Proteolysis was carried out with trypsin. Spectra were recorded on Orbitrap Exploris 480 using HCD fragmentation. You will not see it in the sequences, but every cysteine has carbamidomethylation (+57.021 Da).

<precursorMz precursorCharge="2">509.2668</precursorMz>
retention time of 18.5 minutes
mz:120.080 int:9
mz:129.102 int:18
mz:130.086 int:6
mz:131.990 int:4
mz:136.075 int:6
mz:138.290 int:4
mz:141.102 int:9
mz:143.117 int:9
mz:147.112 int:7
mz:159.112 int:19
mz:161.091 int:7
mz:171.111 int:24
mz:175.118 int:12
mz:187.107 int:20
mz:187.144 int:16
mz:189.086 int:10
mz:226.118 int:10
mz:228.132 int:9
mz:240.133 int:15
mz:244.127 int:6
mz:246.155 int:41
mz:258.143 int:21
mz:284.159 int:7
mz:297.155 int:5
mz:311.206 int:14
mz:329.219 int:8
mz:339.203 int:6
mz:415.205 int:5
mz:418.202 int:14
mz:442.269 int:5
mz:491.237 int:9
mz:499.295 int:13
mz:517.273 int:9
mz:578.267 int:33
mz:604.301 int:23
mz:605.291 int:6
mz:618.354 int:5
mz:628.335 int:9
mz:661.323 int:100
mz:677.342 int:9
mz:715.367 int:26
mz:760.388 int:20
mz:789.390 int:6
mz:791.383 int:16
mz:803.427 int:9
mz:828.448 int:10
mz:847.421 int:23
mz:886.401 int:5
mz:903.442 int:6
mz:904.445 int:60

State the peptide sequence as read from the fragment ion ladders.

Precursor (2+) at m/z 509.2668: neutral mass 1016.519 Da.

y-ion ladder, read starting at the C-terminus, from H2O plus a proton (19.018):
y1 175.118: +156.100 = R
y2 246.155: +71.037 = A
y4 418.202: +172.047 = a gap (could be D + G, in either order)
y5 517.273: +99.071 = V
y6 604.301: +87.028 = S
y7 661.323: +57.022 = G
y8 760.388: +99.065 = V
y9 847.421: +87.033 = S
y10 904.445: +57.024 = G
Subtracting the last y ion from MH+: 113.08 = L/I

b series, reading in from the N-terminus, initial value a proton (1.007):
b2 171.111: +170.104 = a gap (could be A + V, or G + L/I, in either order)
b3 258.143: +87.032 = S

These singly charged ions give only part of the sequence: LGSVGSV{172.047}AR. L stands for leucine or isoleucine, which have the same mass.

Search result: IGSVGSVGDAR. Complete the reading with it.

172.047 Da is GD, whose residues add up to 172.048.
Total: 1016.525 Da calculated, 1016.519 Da from the precursor.

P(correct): 0.90
Identified fragments: y7 at 661.323, y10 at 904.445, y2 at 246.155, b2 at 171.111, y9 at 847.421, y6 at 604.301, b3 at 258.143, y8 at 760.388, SV internal at 187.107, SV-CO internal at 159.112, b3-H2O at 240.133, y4 at 418.202, y1 at 175.118, GSV-H2O internal at 226.118, a2 at 143.117, y5 at 517.273, b4-H2O at 339.203, GSV internal at 244.127, y9-H2O++ at 415.205